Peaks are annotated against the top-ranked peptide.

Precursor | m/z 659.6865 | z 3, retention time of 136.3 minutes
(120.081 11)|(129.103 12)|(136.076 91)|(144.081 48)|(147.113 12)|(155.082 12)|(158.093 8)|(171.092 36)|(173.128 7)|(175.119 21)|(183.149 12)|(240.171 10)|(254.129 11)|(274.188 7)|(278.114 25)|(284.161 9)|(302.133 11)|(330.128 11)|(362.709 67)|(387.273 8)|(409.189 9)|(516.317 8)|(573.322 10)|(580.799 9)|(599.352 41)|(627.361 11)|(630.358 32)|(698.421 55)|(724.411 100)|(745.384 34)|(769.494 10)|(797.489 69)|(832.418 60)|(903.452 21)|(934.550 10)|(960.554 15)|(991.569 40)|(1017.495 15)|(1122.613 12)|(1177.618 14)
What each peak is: y1 +R at 175.12, y2 +V at 274.19, y3 +L at 387.27, y4 +E at 516.32, y5 +N at 630.36, y6 +N(+0.98) at 745.38, y7 +S at 832.42, y8 +A at 903.45, y9 +N at 1017.50, b5 at 599.35, b6 +V at 698.42, b7 +V at 797.49, b8 +Y at 960.55, b10(2+) +NA at 573.32, y1-NH3 at 158.09, a7 at 769.49, internal YN at 278.11, immonium Y at 136.08
Best candidate: TRIIDVVYNASN(+0.98)NELVR
Conf.: very likely
Modified residues: deamidation on N12; Precursor mass error: +2.5 ppm; Bond coverage: 12 of 16; Organism: Homo sapiens; Observed mass: 1976.038 Da; Order not shown by the fragments: T1-D5

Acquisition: Sample source (organism): Homo sapiens. The proteins were cleaved with trypsin. The data were collected using HCD fragmentation.